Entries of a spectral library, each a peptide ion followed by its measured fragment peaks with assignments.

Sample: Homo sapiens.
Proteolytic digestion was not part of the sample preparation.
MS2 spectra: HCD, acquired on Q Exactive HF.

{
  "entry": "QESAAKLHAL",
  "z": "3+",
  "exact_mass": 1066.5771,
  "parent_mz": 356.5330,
  "x": [84.045, 84.082, 86.097, 91.058, 92.057, 101.071, 102.056, 110.072, 120.081, 129.066, 129.103, 131.082, 132.102, 141.066, 159.077, 167.082, 187.072, 195.077, 200.140, 203.139, 209.103, 212.103, 213.087, 226.155, 241.082, 251.151, 269.978, 285.010, 286.010, 287.007, 303.021, 304.021, 304.680, 310.103, 322.188, 326.712, 328.114, 340.199, 346.198, 350.530, 359.029, 360.195, 362.197, 362.229, 374.082, 375.078, 398.168, 401.715, 405.746, 410.226, 410.720, 417.714, 424.225, 424.721, 441.742, 450.284, 453.283, 455.229, 459.744, 461.262, 521.321, 581.378, 652.415, 711.367],
  "rel": [35.3, 10.3, 60.5, 56.4, 8.1, 5.9, 10.6, 23.6, 17.6, 5.1, 41.4, 10.0, 29.0, 17.4, 29.2, 5.5, 8.8, 12.1, 5.3, 13.7, 5.6, 6.0, 11.8, 13.8, 10.0, 12.5, 10.0, 44.8, 100.0, 18.9, 5.2, 11.9, 4.7, 5.2, 5.6, 10.0, 6.0, 14.9, 4.8, 7.4, 17.1, 4.9, 11.7, 9.7, 20.5, 5.0, 7.3, 4.8, 16.8, 9.6, 10.5, 4.8, 15.5, 7.3, 6.0, 8.7, 9.3, 5.9, 4.7, 7.2, 6.3, 5.9, 8.7, 4.8],
  "assignment": ["immonium E-H2O", "immonium K-NH3", "immonium L/I", "", "", "a1", "immonium E", "immonium H", "", "", "", "", "y1", "", "", "", "", "", "", "y2", "", "", "", "", "b2-NH3", "", "", "", "", "", "", "", "", "", "y3-H2O", "y6^2", "b3-NH3", "y3", "", "p-H2O^3", "", "", "", "y7^2", "", "", "b4-H2O", "", "y8^2", "", "", "", "b8-H2O^2", "b8-NH3^2", "", "AKLH internal", "y4", "", "b9-H2O^2", "y9-H2O^2", "", "y5", "y6", "b7-NH3"]
}
P(correct): 0.99

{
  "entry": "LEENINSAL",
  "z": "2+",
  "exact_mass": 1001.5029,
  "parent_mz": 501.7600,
  "x": [70.066, 72.082, 74.061, 84.045, 84.082, 86.097, 87.056, 88.040, 89.060, 101.072, 102.056, 110.072, 118.087, 120.081, 129.103, 131.082, 132.102, 133.086, 136.076, 143.118, 155.082, 157.134, 159.077, 171.113, 173.092, 173.129, 184.072, 185.129, 187.072, 187.108, 187.144, 189.087, 197.129, 199.072, 199.180, 201.087, 201.124, 202.082, 203.140, 213.259, 215.140, 216.098, 217.083, 219.134, 226.083, 228.135, 228.171, 231.098, 235.119, 243.134, 244.093, 284.125, 324.597, 325.605, 338.595, 339.167, 357.177, 372.177, 373.136, 391.687, 486.221, 540.242, 599.303, 782.370],
  "rel": [13.7, 20.6, 3.1, 5.8, 7.1, 100.0, 8.0, 4.0, 6.7, 3.0, 7.6, 5.1, 3.7, 6.9, 20.7, 3.6, 68.1, 5.4, 9.5, 5.4, 5.1, 4.5, 11.3, 3.6, 3.4, 15.4, 6.8, 4.0, 6.5, 3.6, 8.6, 4.6, 3.5, 5.1, 3.1, 4.3, 11.9, 6.6, 9.6, 6.3, 16.5, 6.7, 6.4, 7.1, 4.9, 5.4, 2.9, 3.9, 3.2, 21.5, 11.6, 4.2, 2.9, 3.8, 10.4, 3.1, 4.3, 4.4, 4.2, 12.5, 13.0, 2.9, 6.4, 2.9],
  "assignment": ["", "", "", "immonium E-H2O", "", "immonium L/I", "immonium N", "", "", "", "immonium E", "", "", "", "", "SA-CO internal", "y1", "", "", "", "", "", "SA internal", "", "", "", "NS-H2O internal", "y2-H2O", "", "", "", "", "", "", "", "", "", "NS internal", "y2", "", "a2", "EN-CO internal", "", "", "EN-H2O internal", "NI internal", "", "", "", "b2", "EN internal", "", "", "", "", "ENI-H2O internal", "ENI internal", "b3", "EEN internal", "", "b4", "", "b5", "b7-H2O"]
}
P(correct): 0.99

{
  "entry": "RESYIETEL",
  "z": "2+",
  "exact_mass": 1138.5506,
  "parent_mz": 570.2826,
  "x": [84.045, 84.081, 86.097, 102.056, 110.072, 120.081, 129.103, 132.102, 136.076, 143.118, 167.082, 173.129, 175.087, 185.092, 187.072, 189.087, 195.077, 197.129, 199.181, 203.103, 213.087, 215.140, 217.082, 219.135, 231.098, 243.134, 249.160, 261.145, 263.143, 301.154, 324.120, 326.172, 342.131, 362.193, 400.203, 417.213, 425.215, 431.209, 439.237, 442.242, 471.229, 476.224, 481.735, 495.730, 504.758, 536.248, 548.623, 553.311, 621.337, 627.324, 637.333, 649.332, 712.413, 740.406, 750.380, 766.374, 778.375, 835.393, 851.427, 861.411, 877.464, 879.420, 980.470, 1008.466],
  "rel": [15.7, 10.6, 100.0, 65.0, 38.1, 11.1, 22.8, 57.2, 18.4, 15.2, 5.1, 4.8, 10.5, 6.3, 5.1, 5.9, 15.2, 14.7, 9.4, 19.1, 24.2, 4.9, 6.1, 4.6, 39.5, 58.6, 7.2, 6.3, 5.2, 5.0, 5.3, 6.1, 4.5, 6.0, 5.8, 6.9, 5.8, 9.0, 29.3, 45.4, 4.6, 10.0, 6.7, 7.5, 5.8, 46.1, 4.9, 14.5, 21.8, 7.8, 7.3, 68.1, 6.9, 35.6, 19.3, 6.2, 82.9, 11.2, 14.1, 47.3, 7.1, 32.4, 19.4, 40.5],
  "assignment": ["immonium E-H2O", "", "immonium L/I", "immonium E", "", "", "", "y1", "immonium Y", "", "", "", "", "", "", "ES-CO internal", "", "", "", "ET-CO internal", "ET-H2O internal", "", "ES internal", "", "ET internal", "y2-H2O", "", "y2", "", "", "", "", "", "y3", "", "", "", "b7-H2O^2", "", "", "", "", "", "b8-H2O^2", "", "b4", "", "", "a5", "", "", "b5", "", "", "a6", "", "b6", "", "a7", "b7-H2O", "", "b7", "a8", "b8"]
}
P(correct): 0.99

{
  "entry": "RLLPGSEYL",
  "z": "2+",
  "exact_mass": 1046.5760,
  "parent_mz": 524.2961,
  "x": [74.061, 84.045, 84.082, 86.097, 88.040, 89.060, 102.056, 110.072, 118.087, 120.081, 129.103, 132.102, 133.044, 133.087, 136.076, 138.055, 143.118, 155.082, 171.113, 173.129, 184.074, 187.072, 187.108, 189.088, 197.129, 199.072, 201.124, 203.103, 211.597, 215.140, 217.082, 219.135, 229.118, 229.155, 231.098, 240.135, 277.086, 278.139, 295.166, 301.165, 340.207, 353.147, 355.283, 368.211, 371.158, 383.277, 401.289, 426.741, 427.256, 537.350, 606.374, 624.383, 665.315, 716.430, 725.432, 729.375, 753.427, 800.450, 802.401, 828.438, 831.459, 876.461, 888.497, 916.492],
  "rel": [3.1, 5.3, 8.0, 70.6, 2.2, 3.8, 12.6, 3.1, 4.0, 11.9, 13.4, 44.6, 4.0, 3.5, 100.0, 3.8, 13.0, 2.8, 3.1, 6.1, 14.2, 2.6, 4.2, 4.1, 3.6, 4.1, 4.2, 3.0, 10.6, 3.7, 4.3, 15.1, 2.7, 4.4, 3.5, 2.8, 2.4, 2.8, 20.1, 2.9, 2.2, 3.1, 7.4, 6.5, 4.0, 21.5, 4.2, 2.8, 3.4, 6.7, 6.3, 7.4, 5.5, 2.3, 21.4, 2.5, 69.0, 2.6, 3.1, 2.3, 3.0, 5.4, 9.4, 12.2],
  "assignment": ["", "immonium E-H2O", "", "immonium L/I", "", "", "immonium E", "", "", "", "", "y1", "", "", "immonium Y", "", "", "PG internal", "", "", "", "", "", "SE-CO internal", "", "SE-H2O internal", "", "", "", "", "SE internal", "", "", "", "", "", "", "", "y2", "", "", "", "a3", "b7-H2O^2", "PGSE internal", "b3", "", "", "", "b5", "b6-H2O", "b6", "y6", "", "a7", "", "b7", "", "", "", "", "", "a8", "b8"]
}
P(correct): 0.99

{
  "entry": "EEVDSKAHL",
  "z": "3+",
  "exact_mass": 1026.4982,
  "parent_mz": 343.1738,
  "x": [72.082, 84.045, 84.081, 86.097, 91.055, 102.056, 110.072, 116.071, 129.066, 129.103, 130.051, 132.102, 136.076, 167.082, 169.098, 175.072, 183.113, 187.108, 195.077, 198.622, 201.123, 208.884, 209.104, 211.108, 212.103, 212.619, 213.087, 215.103, 226.119, 229.119, 229.155, 231.098, 236.878, 240.134, 240.146, 241.082, 246.145, 251.001, 254.889, 269.161, 270.133, 278.166, 280.166, 283.871, 294.144, 298.062, 302.019, 311.172, 324.894, 324.987, 326.172, 335.680, 340.198, 344.977, 361.026, 361.186, 385.214, 424.231, 440.730, 468.293, 511.265, 539.257, 555.326, 670.352],
  "rel": [89.5, 80.3, 29.2, 93.2, 25.2, 21.1, 25.1, 6.8, 8.5, 55.6, 8.0, 35.7, 7.7, 12.6, 7.3, 8.3, 20.3, 11.1, 26.9, 6.5, 9.7, 6.6, 23.6, 9.2, 42.4, 9.1, 25.7, 15.2, 17.2, 7.4, 31.8, 7.8, 33.1, 8.5, 8.4, 14.8, 18.3, 7.2, 8.6, 30.2, 7.0, 100.0, 7.7, 6.1, 12.9, 6.3, 7.2, 6.6, 9.2, 19.1, 15.6, 52.1, 32.7, 72.0, 84.5, 6.7, 14.7, 15.6, 13.2, 9.7, 7.7, 13.4, 18.3, 24.2],
  "assignment": ["immonium V", "immonium E-H2O", "immonium K-NH3", "immonium L/I", "", "a1", "immonium H", "", "", "", "", "y1", "", "", "", "", "", "", "", "", "", "", "", "", "", "", "", "", "", "", "", "a2", "", "", "", "b2-H2O", "", "", "", "y2", "", "y5^2", "", "", "", "", "", "", "", "", "", "y6^2", "y3", "", "", "", "y7^2", "SKAH internal", "y8-H2O^2", "y4", "", "", "y5", "y6"]
}
P(correct): 0.99

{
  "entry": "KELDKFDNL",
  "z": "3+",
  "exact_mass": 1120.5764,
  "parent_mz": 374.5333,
  "x": [84.045, 84.081, 86.097, 87.056, 88.040, 91.058, 101.108, 102.055, 118.087, 120.081, 126.055, 129.103, 132.102, 133.061, 136.076, 154.050, 171.077, 183.113, 189.087, 197.129, 201.124, 211.951, 213.123, 215.139, 217.082, 217.988, 225.124, 226.119, 233.165, 235.999, 240.135, 241.119, 243.134, 244.130, 258.146, 260.197, 263.103, 274.014, 286.010, 287.007, 288.007, 313.151, 356.071, 357.068, 358.068, 359.066, 371.229, 380.233, 381.214, 438.727, 453.770, 469.230, 478.231, 486.255, 486.741, 487.234, 495.749, 500.274, 515.283, 634.336, 646.378, 733.352, 759.461, 862.389],
  "rel": [5.6, 55.4, 100.0, 4.7, 9.5, 9.3, 4.4, 8.3, 6.7, 73.7, 6.7, 76.4, 28.9, 6.2, 7.2, 7.8, 8.5, 6.2, 18.7, 8.5, 5.7, 4.6, 4.6, 11.1, 9.1, 12.1, 4.9, 7.4, 13.3, 4.6, 17.9, 7.0, 4.7, 3.9, 5.6, 4.0, 4.5, 4.1, 9.5, 10.1, 12.3, 4.4, 43.1, 16.5, 31.0, 4.6, 9.1, 5.0, 3.9, 7.5, 7.7, 5.0, 5.5, 9.2, 4.3, 10.1, 16.0, 5.0, 5.2, 4.1, 8.3, 5.5, 4.4, 5.2],
  "assignment": ["immonium E-H2O", "immonium K-NH3", "immonium L/I", "immonium N", "immonium D", "", "a1", "immonium E", "", "immonium F", "", "", "y1", "", "", "", "", "", "", "", "", "", "", "", "", "", "", "", "", "", "b2-H2O", "b2-NH3", "", "", "b2", "", "", "", "", "", "", "", "", "", "", "", "b3", "", "b6^2", "b7^2", "", "b4-NH3", "", "b4", "b8-H2O^2", "b8-NH3^2", "b8^2", "", "", "", "", "y6-H2O", "", ""]
}
P(correct): 0.99